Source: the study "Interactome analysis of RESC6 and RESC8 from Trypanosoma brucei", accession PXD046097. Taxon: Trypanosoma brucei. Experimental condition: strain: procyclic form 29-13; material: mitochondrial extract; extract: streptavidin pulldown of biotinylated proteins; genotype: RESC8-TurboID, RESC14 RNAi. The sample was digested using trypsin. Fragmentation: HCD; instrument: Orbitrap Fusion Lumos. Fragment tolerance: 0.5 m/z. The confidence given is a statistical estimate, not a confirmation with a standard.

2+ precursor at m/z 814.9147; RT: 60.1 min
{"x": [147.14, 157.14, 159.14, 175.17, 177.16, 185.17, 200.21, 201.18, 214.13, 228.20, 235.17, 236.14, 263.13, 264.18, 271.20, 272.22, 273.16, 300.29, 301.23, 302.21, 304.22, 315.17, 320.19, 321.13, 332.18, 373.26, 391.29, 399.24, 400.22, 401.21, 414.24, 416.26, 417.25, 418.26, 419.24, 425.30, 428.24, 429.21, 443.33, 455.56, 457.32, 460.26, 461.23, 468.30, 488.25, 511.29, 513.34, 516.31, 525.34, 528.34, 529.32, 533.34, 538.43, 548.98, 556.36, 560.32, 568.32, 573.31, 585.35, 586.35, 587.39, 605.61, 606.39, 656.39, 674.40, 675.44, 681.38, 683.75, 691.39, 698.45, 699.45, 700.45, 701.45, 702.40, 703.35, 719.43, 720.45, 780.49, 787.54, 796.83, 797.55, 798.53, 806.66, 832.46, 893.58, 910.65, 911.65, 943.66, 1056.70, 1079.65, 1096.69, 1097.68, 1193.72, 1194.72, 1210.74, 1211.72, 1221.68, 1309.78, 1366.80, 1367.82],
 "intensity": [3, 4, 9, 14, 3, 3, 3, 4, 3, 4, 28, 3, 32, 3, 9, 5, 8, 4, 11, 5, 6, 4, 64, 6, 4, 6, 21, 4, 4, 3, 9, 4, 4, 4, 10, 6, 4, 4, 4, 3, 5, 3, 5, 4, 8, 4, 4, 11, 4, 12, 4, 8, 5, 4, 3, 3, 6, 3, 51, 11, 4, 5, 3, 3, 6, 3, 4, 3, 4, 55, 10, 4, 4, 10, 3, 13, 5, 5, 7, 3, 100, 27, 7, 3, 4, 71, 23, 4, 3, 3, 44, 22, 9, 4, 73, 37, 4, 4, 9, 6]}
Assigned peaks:
Imm-W 159.14
y1 175.17
a2 235.17
b2 263.13
y2 304.22
b3 320.19
y3-H2O 373.26
y3 391.29
b4 419.24
y4-NH3 511.29
b5-NH3 516.31
y4 528.34
y4 iso1 529.32
b5 533.34
y5-NH3 568.32
y5 585.35
y5 iso1 586.35
y6-NH3 681.38
a6 691.39
y6 698.45
y6 iso1 699.45
b6-NH3 702.40
b6-NH3 iso1 703.35
b6 719.43
b6 iso1 720.45
y7-NH3 780.49
y7 797.55
y7 iso1 798.53
b7 832.46
y8-NH3 893.58
y8 910.65
y8 iso1 911.65
y9-NH3 1079.65
y9 1096.69
y9 iso1 1097.68
y10-NH3 1193.72
y10-NH3 iso1 1194.72
y10 1210.74
y10 iso1 1211.72
b11-NH3 1221.68
y11 1309.78
y12 1366.80
y12 iso1 1367.82
Possible peptides: {"DFGVNWIVLGHSER": 0.99}
Modifications: none
Formula: C74H109N21O21
Precursor mass error: +2.6 ppm
Explained intensity: 77%
Bond coverage: 12 of 13
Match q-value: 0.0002
Protein match: Triosephosphate isomerase, glycosomal (P04789)
Protein's organism: Trypanosoma brucei